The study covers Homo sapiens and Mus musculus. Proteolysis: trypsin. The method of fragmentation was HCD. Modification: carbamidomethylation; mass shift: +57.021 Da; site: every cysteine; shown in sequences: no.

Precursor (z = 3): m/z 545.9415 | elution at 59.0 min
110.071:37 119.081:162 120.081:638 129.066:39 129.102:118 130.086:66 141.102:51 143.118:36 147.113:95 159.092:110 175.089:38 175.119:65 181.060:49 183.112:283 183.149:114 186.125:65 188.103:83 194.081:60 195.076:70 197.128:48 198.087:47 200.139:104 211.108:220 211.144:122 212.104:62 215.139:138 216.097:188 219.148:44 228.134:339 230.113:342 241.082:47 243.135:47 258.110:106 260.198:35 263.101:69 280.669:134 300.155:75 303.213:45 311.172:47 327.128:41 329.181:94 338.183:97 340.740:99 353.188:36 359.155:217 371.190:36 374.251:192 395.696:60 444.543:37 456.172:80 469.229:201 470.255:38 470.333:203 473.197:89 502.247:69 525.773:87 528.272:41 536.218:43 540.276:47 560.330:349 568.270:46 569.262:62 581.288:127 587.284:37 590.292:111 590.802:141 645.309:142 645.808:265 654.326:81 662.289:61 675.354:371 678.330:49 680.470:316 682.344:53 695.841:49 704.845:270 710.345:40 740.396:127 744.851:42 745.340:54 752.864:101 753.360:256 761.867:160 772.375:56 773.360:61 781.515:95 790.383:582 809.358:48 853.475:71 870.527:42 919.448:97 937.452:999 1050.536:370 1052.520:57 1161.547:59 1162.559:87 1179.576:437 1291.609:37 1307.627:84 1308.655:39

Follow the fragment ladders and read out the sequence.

From precursor m/z 545.9415 and charge 3+, the neutral mass comes to 1634.803 Da.

y ions, from the C-terminus, starting at water plus a proton (19.018):
y1 147.113: +128.095 = K
y2 303.213: +156.100 = R
y3 374.251: +71.038 = A
y4 560.330: +186.079 = W
y5 675.354: +115.024 = D
y6 790.383: +115.029 = D
y7 937.452: +147.069 = F
y8 1050.536: +113.084 = L/I
y9 1179.576: +129.040 = E
y10 1307.627: +128.051 = Q
Difference between MH+ and the last y ion: 328.18 = an open gap

Starting from a proton (1.007), the b series reads from the N-terminus:
b2 228.134: +227.127 = a gap consistent with A + R, or L/I + N, or Q + V
b3 329.181: +101.047 = T

Combined: <227.127>TQELFDDWARK. These steps give only the mass of each gap. Leu and Ile weigh the same, so both are written L.

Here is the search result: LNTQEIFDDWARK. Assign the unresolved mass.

227.127 = LN (calculated 227.127)
Its calculated mass is 1634.805 Da, and the precursor gives 1634.803.

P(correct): 99%
Fragment ions: 147.113 -> y1 | 303.213 -> y2 | 374.251 -> y3 | 560.330 -> y4 | 280.669 -> y4++ | 675.354 -> y5 | 338.183 -> y5++ | 790.383 -> y6 | 395.696 -> y6++ | 937.452 -> y7 | 469.229 -> y7++ | 1050.536 -> y8 | 525.773 -> y8++ | 1179.576 -> y9 | 590.292 -> y9++ | 1307.627 -> y10 | 654.326 -> y10++ | 704.845 -> y11++ | 761.867 -> y12++ | 228.134 -> b2 | 329.181 -> b3 | 129.102 -> y1-H2O | 130.086 -> y1-NH3 | 772.375 -> y6-H2O | 773.360 -> y6-NH3 | 919.448 -> y7-H2O | 1162.559 -> y9-NH3 | 581.288 -> y9-H2O++ | 645.808 -> y10-NH3++ | 695.841 -> y11-H2O++ | 752.864 -> y12-H2O++ | 753.360 -> y12-NH3++ | 211.108 -> b2-NH3 | 311.172 -> b3-H2O | 568.270 -> b5-H2O | 682.344 -> b6-NH3 | 200.139 -> a2 | 212.104 -> internal TQ-H2O | 215.139 -> internal EI-CO | 230.113 -> internal TQ | 243.135 -> internal EI | 258.110 -> internal QE | 263.101 -> internal FD | 359.155 -> internal TQE | 371.190 -> internal QEI | 473.197 -> internal NTQE | 120.081 -> imm(F) | 159.092 -> imm(W)
Likely interfering peptide: SQGKPIELTPLPLLK (3+, m/z 545.34): 216.097 -> b2 | 260.198 -> y2 | 470.333 -> y4 | 680.470 -> y6 | 740.396 -> b7 | 781.515 -> y7 | 853.475 -> b8